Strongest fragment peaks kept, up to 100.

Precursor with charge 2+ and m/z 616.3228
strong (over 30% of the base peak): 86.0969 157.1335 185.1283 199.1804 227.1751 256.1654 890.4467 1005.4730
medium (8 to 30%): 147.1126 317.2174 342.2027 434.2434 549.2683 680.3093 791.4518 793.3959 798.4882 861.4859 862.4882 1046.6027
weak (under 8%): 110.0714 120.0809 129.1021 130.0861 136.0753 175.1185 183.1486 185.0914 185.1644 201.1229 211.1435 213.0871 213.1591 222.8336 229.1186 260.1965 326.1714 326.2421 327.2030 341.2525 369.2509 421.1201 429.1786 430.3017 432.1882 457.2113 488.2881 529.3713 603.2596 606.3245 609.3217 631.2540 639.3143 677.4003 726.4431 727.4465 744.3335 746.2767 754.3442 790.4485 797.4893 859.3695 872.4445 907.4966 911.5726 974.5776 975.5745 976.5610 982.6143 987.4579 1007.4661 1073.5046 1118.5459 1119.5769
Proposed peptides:
#1 LIDPLMDC[+71.0371]LK (0.90)
Chemical formula: C54H94N12O16S2
Bond coverage: 8 of 9
Measured neutral mass: 1230.631 Da
Residues whose order the peaks leave open: none
What each peak is: 890.45 -> y7; 199.18 -> a2; 86.10 -> imm L/I; 1005.47 -> y8; 227.18 -> b2; 680.31 -> y5; 342.20 -> b3; 793.40 -> y6; 549.27 -> y4; 434.24 -> y3; 147.11 -> y1; 211.14 -> int(PL); 183.15 -> int(PL-CO); 326.17 -> int(IDP); 457.21 -> int(DPLM); 213.09 -> int(DP); 129.10 -> y1-H2O; 185.09 -> int(DP-CO); 229.12 -> int(ID); 130.09 -> y1-NH3; 260.20 -> y2; 201.12 -> int(ID-CO); 987.46 -> y8-H2O; 631.25 -> int(PLMDC[+71.0371]); 421.12 -> int(MDC[+71.0371])

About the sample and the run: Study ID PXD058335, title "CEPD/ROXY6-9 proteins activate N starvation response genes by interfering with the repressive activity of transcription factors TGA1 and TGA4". Source species: Arabidopsis thaliana. Conditions of this sample: strain: Col-0; material: root; treatment: biotin 150 µM, 1 h; extract: streptavidin pull-down of biotinylated proteins. Proteins were proteolysed with trypsin. The mass spectrometer was Q Exactive HF. Fragment m/z values are singly charged equivalents where a charge could be assigned, and as recorded otherwise.